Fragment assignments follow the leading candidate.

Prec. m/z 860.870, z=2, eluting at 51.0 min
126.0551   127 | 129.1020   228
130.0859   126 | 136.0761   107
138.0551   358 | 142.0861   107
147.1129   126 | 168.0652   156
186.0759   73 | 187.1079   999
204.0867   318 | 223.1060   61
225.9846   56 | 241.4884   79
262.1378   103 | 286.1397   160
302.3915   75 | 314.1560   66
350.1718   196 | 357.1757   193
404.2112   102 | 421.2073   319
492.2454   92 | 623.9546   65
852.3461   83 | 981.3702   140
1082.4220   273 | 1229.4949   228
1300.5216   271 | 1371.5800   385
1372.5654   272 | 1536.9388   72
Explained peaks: 129.1020: y(1)-H2O, 130.0859: y(1)-NH3, 136.0761: imm. Y, 147.1129: y(1), 262.1378: y(2), 350.1718: b(2), 404.2112: y(4), 421.2073: b(3), 492.2454: b(4), 852.3461: y(7), 981.3702: y(8), 1082.4220: y(9), 1229.4949: y(10), 1300.5216: y(11), 1371.5800: y(12)
Match: YK[Carboxymethyl]AAFTEC[Carbamidomethyl]C[Carbamidomethyl]QAADK - likely

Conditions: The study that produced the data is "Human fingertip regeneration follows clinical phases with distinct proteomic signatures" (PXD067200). The sample was sourced from Homo sapiens. Protease: trypsin. Source instrument: Q Exactive HF.